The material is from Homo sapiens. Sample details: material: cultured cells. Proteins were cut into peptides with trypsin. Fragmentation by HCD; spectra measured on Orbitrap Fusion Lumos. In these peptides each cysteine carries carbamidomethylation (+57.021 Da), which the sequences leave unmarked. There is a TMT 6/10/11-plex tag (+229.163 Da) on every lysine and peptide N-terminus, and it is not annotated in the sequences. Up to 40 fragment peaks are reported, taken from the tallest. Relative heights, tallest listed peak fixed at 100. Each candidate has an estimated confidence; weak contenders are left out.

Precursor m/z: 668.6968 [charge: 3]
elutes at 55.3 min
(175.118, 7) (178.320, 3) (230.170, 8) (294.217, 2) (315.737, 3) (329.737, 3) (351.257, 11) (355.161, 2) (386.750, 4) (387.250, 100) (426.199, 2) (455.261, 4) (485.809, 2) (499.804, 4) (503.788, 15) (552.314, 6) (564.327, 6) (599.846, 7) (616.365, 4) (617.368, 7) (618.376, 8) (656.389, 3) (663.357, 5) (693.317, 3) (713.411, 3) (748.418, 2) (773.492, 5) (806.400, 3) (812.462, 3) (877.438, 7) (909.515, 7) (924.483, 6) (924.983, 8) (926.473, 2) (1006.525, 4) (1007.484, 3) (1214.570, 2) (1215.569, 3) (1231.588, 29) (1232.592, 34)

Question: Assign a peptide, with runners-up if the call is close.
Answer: KADPQEAINCLMR [high, 99%]

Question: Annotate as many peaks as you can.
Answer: b3(2+) (387.250) | y10 M+1 (1232.592) | y10 (1231.588) | tag ion (230.170) | b7(2+) (599.846) | y7 (877.438) | y1 (175.118) | b6(2+) (564.327) | b3 (773.492) | b5(2+) (499.804) | y5 (693.317) | b2(2+) (329.737) | b9(2+) (713.411) | y6 (806.400) | b8(2+) (656.389) | y10-NH3 M+1 (1215.569) | internal PQEA (426.199) | b1(2+) (294.217) | y10-NH3 (1214.570) | internal PQE (355.161)

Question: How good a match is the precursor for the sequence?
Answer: The mass error is -0.6 ppm, as the calculated m/z is 668.6972.

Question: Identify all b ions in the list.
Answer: b1, b2, b3, b5, b6, b7, b8 and b9.

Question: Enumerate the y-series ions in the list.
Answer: y1, y5, y6, y7 and y10.

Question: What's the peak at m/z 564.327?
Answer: m/z 564.327 = b6(2+); the first 6 residues (KADPQE), charge 2+.